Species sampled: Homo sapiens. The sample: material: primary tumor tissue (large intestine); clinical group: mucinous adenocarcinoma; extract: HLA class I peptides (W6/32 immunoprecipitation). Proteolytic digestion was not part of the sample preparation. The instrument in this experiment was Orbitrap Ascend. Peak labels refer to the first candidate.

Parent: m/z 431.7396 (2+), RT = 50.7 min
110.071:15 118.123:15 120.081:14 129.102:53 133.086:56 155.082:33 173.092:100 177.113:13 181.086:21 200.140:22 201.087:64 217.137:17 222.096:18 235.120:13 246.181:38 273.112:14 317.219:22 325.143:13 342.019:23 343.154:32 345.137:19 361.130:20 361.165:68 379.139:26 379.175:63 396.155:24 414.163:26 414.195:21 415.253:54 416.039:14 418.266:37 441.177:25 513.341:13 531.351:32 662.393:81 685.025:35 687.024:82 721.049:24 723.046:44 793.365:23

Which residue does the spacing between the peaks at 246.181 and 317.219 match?
The two peaks differ by 71.038; this matches alanine (A), residue mass 71.037.

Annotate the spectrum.
173.092 -> a2, 201.087 -> b2, 246.181 -> y2, 317.219 -> y3, 418.266 -> y4, 513.341 -> y5-H2O, 531.351 -> y5, 662.393 -> y6

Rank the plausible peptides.
AEMLTAKV - 99%

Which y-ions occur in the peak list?
y2, y3, y4, y5 and y6.

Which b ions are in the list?
b2.

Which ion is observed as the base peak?
Ion: a2. m/z: 173.092. Corresponds to the first 2 residues (AE), charge 1+, minus CO.